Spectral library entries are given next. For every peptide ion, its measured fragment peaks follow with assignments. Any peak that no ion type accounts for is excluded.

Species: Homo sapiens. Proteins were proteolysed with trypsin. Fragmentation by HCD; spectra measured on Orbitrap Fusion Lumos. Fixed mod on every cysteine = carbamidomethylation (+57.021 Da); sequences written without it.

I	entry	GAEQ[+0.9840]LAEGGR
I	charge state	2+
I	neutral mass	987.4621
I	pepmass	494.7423
# mass/charge, relative abundance, ion
101.071, 9, a(2)
102.056, 9, immonium E
129.066, 24, b(2)
175.120, 12, y(1)
201.089, 9, int(AE)
241.083, 9, int(EQ[+0.9840]-H2O)
258.110, 17, b(3)
259.093, 15, int(EQ[+0.9840])
289.165, 33, y(3)
387.152, 6, b(4)
418.207, 40, y(4)
489.245, 100, y(5)
602.333, 70, y(6)
731.377, 57, y(7)
842.397, 8, y(8)-H2O
860.418, 21, y(8)
Chance of being right: 0.99

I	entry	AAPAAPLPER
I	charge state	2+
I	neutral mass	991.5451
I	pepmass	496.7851
# mass/charge, relative abundance, ion
115.087, 4, a(2)
141.103, 21, int(AP-CO)
169.099, 42, int(AP)
175.120, 25, y(1)
199.109, 4, int(PE-CO)
227.104, 5, int(PE)
240.137, 38, b(3)
306.180, 4, y(5)++
311.173, 12, b(4)
341.697, 4, y(6)++
401.219, 11, y(3)
425.746, 25, y(8)++
514.301, 5, y(4)
611.357, 100, y(5)
682.394, 54, y(6)
753.431, 43, y(7)
850.486, 17, y(8)
Chance of being right: 0.99

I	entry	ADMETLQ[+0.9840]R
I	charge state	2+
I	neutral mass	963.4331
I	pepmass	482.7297
# mass/charge, relative abundance, ion
104.053, 32, immonium M
159.078, 21, a(2)
175.120, 55, y(1)
187.072, 34, b(2)
304.167, 13, y(2)
417.253, 13, y(3)
518.298, 88, y(4)
629.337, 30, y(5)-H2O
647.342, 100, y(5)
778.384, 76, y(6)
893.414, 27, y(7)
Chance of being right: 0.99

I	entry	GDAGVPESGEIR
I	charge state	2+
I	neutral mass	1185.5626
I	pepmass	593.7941
# mass/charge, relative abundance, ion
173.057, 2, b(2)
175.119, 5, y(1)
197.130, 2, int(VP)
199.109, 3, int(PE-CO)
227.104, 7, int(PE)
228.133, 2, int(AGV)
244.093, 3, b(3)
273.120, 2, a(4)
283.106, 5, b(4)-H2O
288.205, 5, y(2)
301.116, 15, b(4)
372.192, 9, a(5)
394.204, 9, y(7)++
400.185, 5, b(5)
500.204, 2, int(PESGE)
561.300, 10, y(5)
690.346, 6, y(6)
769.392, 2, y(7)-H2O
770.373, 4, y(7)-NH3
787.401, 100, y(7)
886.472, 2, y(8)
943.498, 2, y(9)
Chance of being right: 0.99

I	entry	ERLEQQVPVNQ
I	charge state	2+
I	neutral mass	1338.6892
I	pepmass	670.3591
# mass/charge, relative abundance, ion
130.050, 5, y(1)-NH3
147.078, 12, y(1)
243.111, 7, y(2)-H2O
244.094, 20, y(2)-NH3
261.122, 39, y(2)
311.173, 25, int(PVN)
440.220, 9, y(4)-NH3
457.245, 38, y(4)
528.283, 6, b(4)
784.404, 32, b(6)
855.475, 100, a(7)
883.470, 82, b(7)
1051.604, 34, a(9)
1079.596, 24, b(9)
1193.632, 13, b(10)
Chance of being right: 0.98